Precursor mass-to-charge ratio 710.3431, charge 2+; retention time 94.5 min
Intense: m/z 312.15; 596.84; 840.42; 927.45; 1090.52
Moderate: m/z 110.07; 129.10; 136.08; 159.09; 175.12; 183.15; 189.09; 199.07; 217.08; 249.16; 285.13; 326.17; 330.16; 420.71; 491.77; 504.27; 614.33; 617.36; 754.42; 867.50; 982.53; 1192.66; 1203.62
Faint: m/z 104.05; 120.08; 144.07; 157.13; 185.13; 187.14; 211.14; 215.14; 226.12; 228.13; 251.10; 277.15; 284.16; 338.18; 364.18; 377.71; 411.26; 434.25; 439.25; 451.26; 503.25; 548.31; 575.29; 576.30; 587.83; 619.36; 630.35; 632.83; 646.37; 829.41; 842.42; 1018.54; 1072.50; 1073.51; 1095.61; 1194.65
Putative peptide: DTIYSPEYLYR [almost certain]
Modifications: none
Formula: C66H94N14O21
Precursor mass error: -0.1 ppm
Measured neutral mass: 1418.672 Da
Residues whose order the peaks leave open: D1-T2, P6-E7
Labelled peaks: imm(Y) 136.08 | y1 175.12 | TI-CO internal 187.14 | a2 189.09 | b2-H2O 199.07 | TI internal 215.14 | b2 217.08 | IY-CO internal 249.16 | YS internal 251.10 | IY internal 277.15 | b3-H2O 312.15 | b3 330.16 | y2 338.18 | IYS internal 364.18 | y6 2+ 420.71 | y3 451.26 | PEYL internal 503.25 | y4 614.33 | y6 840.42 | y7 927.45 | y8-H2O 1072.50 | y8-H2O 13C 1073.51 | y8 1090.52
Probably co-isolated: AGVPIDIHLTLDR [z=2] - b3 228.13 | y4 504.27 | y5 617.36 | y6 754.42 | y7 867.50 | y8 982.53 | y9 1095.61 | y10 1192.66

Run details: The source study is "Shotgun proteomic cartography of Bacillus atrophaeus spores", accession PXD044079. Species sampled: Bacillus atrophaeus ATCC 9372. Sample details: strain: ATCC 9372; material: spores; extract: SDS-PAGE single band, trypsin digest. Peptides were produced with trypsin as the protease. Data were collected on Q Exactive HF.